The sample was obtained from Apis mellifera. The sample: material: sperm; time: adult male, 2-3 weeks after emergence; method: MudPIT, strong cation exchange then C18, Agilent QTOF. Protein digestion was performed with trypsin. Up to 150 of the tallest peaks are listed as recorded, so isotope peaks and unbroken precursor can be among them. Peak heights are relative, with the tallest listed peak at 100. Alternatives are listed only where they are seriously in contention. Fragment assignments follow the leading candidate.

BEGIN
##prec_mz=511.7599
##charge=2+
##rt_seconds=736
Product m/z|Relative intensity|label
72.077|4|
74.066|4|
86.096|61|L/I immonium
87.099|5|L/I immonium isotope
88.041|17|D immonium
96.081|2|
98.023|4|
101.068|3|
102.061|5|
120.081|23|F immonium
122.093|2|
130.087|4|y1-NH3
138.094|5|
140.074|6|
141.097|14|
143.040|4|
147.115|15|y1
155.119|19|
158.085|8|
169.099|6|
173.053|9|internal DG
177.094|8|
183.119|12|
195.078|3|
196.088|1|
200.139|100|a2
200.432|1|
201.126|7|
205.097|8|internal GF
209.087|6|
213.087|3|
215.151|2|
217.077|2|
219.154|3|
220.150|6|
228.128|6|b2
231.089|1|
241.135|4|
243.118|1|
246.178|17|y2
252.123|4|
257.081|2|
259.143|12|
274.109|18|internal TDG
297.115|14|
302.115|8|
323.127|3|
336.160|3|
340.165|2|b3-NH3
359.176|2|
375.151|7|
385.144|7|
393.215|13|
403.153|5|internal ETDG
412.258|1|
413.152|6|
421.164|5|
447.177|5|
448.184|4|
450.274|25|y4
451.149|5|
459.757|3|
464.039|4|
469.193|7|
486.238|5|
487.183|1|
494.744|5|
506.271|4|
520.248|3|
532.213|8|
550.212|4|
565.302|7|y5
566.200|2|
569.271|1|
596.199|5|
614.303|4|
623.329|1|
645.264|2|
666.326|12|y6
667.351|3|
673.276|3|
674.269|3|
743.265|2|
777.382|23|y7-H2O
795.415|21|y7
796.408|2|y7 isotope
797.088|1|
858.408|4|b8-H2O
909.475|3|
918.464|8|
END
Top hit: NLETDGFVK
Confidence: confident
Modified residues: none; Elemental formula: C45H71N11O16; Monoisotopic mass: 1021.5080 Da; Error: -2.7 ppm; Explained intensity: 54%; Neutral mass: 1021.505 Da; Stretches of unproven order: N1-L2, G6-F7